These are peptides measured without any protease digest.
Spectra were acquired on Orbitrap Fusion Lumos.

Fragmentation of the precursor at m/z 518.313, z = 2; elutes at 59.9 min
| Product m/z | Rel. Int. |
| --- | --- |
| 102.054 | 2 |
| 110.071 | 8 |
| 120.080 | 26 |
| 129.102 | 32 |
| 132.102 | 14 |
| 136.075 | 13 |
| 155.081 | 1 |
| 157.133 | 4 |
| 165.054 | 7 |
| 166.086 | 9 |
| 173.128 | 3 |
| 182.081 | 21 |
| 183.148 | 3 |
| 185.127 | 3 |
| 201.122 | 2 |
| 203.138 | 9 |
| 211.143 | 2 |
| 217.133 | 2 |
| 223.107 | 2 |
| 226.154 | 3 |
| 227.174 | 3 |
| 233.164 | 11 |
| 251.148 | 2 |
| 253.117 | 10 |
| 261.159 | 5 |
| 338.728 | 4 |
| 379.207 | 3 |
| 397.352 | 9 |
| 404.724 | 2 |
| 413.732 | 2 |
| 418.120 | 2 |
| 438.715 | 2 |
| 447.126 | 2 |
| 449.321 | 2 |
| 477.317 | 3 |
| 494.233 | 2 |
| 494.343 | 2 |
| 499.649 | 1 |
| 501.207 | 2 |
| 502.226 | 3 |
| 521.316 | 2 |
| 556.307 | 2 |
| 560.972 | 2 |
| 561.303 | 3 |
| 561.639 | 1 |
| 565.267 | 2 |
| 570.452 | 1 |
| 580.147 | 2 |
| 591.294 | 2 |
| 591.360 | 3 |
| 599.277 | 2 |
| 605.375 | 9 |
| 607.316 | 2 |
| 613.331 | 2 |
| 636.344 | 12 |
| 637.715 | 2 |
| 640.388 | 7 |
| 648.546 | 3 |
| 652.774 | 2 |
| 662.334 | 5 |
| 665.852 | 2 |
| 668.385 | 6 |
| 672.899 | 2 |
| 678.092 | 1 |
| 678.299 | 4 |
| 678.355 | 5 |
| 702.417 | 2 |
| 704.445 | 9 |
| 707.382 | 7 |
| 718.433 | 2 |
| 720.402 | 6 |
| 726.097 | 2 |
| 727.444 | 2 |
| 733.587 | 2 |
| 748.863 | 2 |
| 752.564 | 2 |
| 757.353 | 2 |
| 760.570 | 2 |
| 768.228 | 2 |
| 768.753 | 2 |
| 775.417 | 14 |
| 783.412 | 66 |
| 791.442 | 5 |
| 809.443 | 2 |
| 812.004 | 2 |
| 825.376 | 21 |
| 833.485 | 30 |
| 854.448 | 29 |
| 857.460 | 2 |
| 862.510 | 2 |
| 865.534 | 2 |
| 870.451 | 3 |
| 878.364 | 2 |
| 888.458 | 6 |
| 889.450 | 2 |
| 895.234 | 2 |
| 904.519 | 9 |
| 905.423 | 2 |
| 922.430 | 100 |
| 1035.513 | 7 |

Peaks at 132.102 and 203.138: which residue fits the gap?
Delta = 71.036; match: alanine (A) (residue mass 71.037).

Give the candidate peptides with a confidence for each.
  ILLHQVEAL | very strong, 99%

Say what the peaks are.
y1 at 132.102; y2 at 203.138; y7 at 809.443; b2 at 227.174; b4 at 477.317; b5 at 605.375; b6 at 704.445; b7 at 833.485; b8 at 904.519; y2-18 at 185.127; y6-18 at 678.355; y7-18 at 791.442; a4 at 449.321; imm. E at 102.054; imm. H at 110.071

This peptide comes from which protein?
Mannose-1-phosphate guanylyltransferase catalytic subunit beta (GMPPB, Q9Y5P6, Homo sapiens), residues 33 to 41.

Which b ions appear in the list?
b2, b4, b5, b6, b7 and b8.

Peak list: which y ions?
y1, y2 and y7.

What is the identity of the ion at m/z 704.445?
At m/z 704.445 the ion is b6, which denotes the first 6 residues (ILLHQV), charge 1+.